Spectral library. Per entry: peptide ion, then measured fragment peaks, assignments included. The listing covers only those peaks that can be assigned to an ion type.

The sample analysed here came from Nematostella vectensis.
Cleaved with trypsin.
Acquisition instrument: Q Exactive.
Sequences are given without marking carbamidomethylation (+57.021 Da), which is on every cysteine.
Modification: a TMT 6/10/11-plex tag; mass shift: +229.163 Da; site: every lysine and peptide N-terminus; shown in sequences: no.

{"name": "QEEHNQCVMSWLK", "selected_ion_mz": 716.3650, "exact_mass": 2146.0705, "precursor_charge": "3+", "peak_list": [[101.071, 85, "imm Q"], [110.071, 598, "imm H"], [133.043, 75, "imm C(cam)"], [159.091, 156, "imm W"], [230.169, 793, "intact tag"], [232.110, 52, "int CV-CO"], [243.108, 108, "int NQ"], [252.108, 48, "int HN"], [260.105, 51, "int CV"], [289.095, 50, "int QC"], [358.227, 99, "b1"], [376.274, 901, "y1"], [459.274, 51, "a2"], [487.270, 238, "b2"], [489.234, 91, "b6-H2O++"], [489.358, 677, "y2"], [588.317, 94, "a3"], [616.311, 536, "b3"], [675.436, 396, "y3"], [725.374, 269, "a4"], [735.359, 58, "b4-H2O"], [753.370, 875, "b4"], [762.467, 589, "y4"], [839.416, 85, "a5"], [849.404, 70, "b5-H2O"], [867.413, 1000, "b5"], [893.508, 539, "y5"], [967.475, 225, "a6"], [978.444, 208, "b6-NH3"], [992.576, 185, "y6"], [995.470, 991, "b6"], [1127.506, 420, "a7"], [1138.474, 156, "b7-NH3"], [1152.607, 116, "y7"], [1155.500, 541, "b7"], [1226.572, 136, "a8"], [1254.568, 167, "b8"], [1454.625, 74, "b10-H2O"]]}
Reliability: 0.99

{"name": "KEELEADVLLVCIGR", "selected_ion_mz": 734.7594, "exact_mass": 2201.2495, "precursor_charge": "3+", "peak_list": [[112.087, 29, "imm R-NH3"], [133.043, 51, "imm C(cam)"], [158.092, 39, "y1-NH3"], [175.118, 170, "y1"], [185.164, 23, "int VL-CO"], [213.159, 21, "int VL"], [215.113, 33, "y2-NH3"], [230.169, 132, "intact tag"], [232.140, 45, "y2"], [246.126, 56, "int CI-CO"], [260.105, 26, "int VC"], [274.121, 34, "int CI"], [373.189, 28, "int LVC"], [488.227, 37, "y4-NH3"], [559.431, 36, "a1"], [587.426, 45, "b1"], [604.322, 178, "y5"], [688.473, 78, "a2"], [716.468, 103, "b2"], [717.405, 206, "y6"], [817.516, 104, "a3"], [830.489, 193, "y7"], [845.510, 354, "b3"], [929.559, 167, "y8"], [930.600, 105, "a4"], [958.594, 133, "b4"], [1044.583, 99, "y9"], [1059.641, 117, "a5"], [1087.636, 354, "b5"], [1115.623, 116, "y10"], [1130.679, 28, "a6"], [1158.673, 128, "b6"], [1244.661, 64, "y11"], [1255.689, 24, "b7-H2O"], [1273.699, 1000, "b7"], [1344.774, 30, "a8"], [1357.746, 42, "y12"], [1372.767, 418, "b8"], [1485.850, 308, "b9"], [1486.781, 27, "y13"], [1598.933, 92, "b10"], [1615.829, 21, "y14"]]}
Reliability: 0.99

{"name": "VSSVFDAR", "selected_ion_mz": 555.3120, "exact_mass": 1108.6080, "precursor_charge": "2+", "peak_list": [[112.087, 38, "imm R-NH3"], [120.080, 76, "imm F"], [157.108, 12, "y1-H2O"], [158.092, 78, "y1-NH3"], [175.118, 188, "y1"], [229.129, 74, "y2-NH3"], [230.169, 198, "intact tag"], [246.155, 1000, "y2"], [263.101, 22, "int FD"], [301.242, 87, "a1"], [329.237, 99, "b1"], [344.155, 19, "y3-NH3"], [361.182, 10, "y3"], [416.269, 43, "b2"], [475.305, 14, "a3"], [485.290, 18, "b3-H2O"], [491.223, 12, "y4-NH3"], [503.301, 98, "b3"], [546.305, 10, "precursor-H2O++"], [574.374, 40, "a4"], [584.358, 23, "b4-H2O"], [602.368, 122, "b4"], [694.348, 13, "y6"], [721.442, 14, "a5"], [749.436, 47, "b5"], [781.380, 57, "y7"], [864.462, 318, "b6"]]}
Reliability: 0.99

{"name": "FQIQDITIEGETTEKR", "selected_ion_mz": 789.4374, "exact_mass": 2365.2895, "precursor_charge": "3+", "peak_list": [[101.071, 153, "imm Q"], [112.087, 103, "imm R-NH3"], [120.080, 115, "imm F"], [158.092, 80, "y1-NH3"], [175.118, 631, "y1"], [230.169, 1000, "intact tag"], [244.092, 107, "int QD"], [349.242, 133, "a1"], [377.237, 270, "b1"], [477.300, 73, "a2"], [505.295, 523, "b2"], [532.375, 568, "y2"], [590.384, 66, "a3"], [618.379, 282, "b3"], [746.437, 219, "b4"], [861.463, 776, "b5"], [863.511, 294, "y5"], [974.548, 203, "b6"], [1031.572, 80, "y7-H2O"], [1032.550, 70, "y7-NH3"], [1049.576, 593, "y7"], [1057.585, 157, "b7-H2O"], [1075.596, 269, "b7"], [1178.618, 282, "y8"], [1291.699, 185, "y9"], [1392.749, 195, "y10"], [1505.830, 247, "y11"], [1748.919, 89, "y13"], [1973.036, 68, "y15-NH3"], [1990.057, 69, "y15"]]}
Reliability: 0.99

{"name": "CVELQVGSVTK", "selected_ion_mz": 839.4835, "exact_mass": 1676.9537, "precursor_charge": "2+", "peak_list": [[101.071, 49, "imm Q"], [133.043, 39, "imm C(cam)"], [230.169, 1000, "intact tag"], [362.204, 147, "a1"], [376.274, 338, "y1"], [390.199, 450, "b1"], [461.273, 144, "a2"], [477.322, 333, "y2"], [489.268, 234, "b2"], [576.389, 104, "y3"], [590.314, 94, "a3"], [618.310, 560, "b3"], [663.421, 114, "y4"], [703.399, 61, "a4"], [720.442, 530, "y5"], [731.392, 315, "b4"], [819.511, 281, "y6"], [859.451, 499, "b5"], [930.538, 102, "y7-NH3"], [947.568, 180, "y7"], [958.520, 218, "b6"], [1015.541, 81, "b7"], [1060.653, 162, "y8"], [1074.579, 30, "a8"], [1084.567, 38, "b8-H2O"], [1102.572, 114, "b8"], [1171.684, 30, "y9-H2O"], [1183.630, 66, "b9-H2O"], [1189.696, 149, "y9"], [1201.639, 54, "b9"], [1288.762, 108, "y10"], [1302.691, 53, "b10"]]}
Reliability: 0.99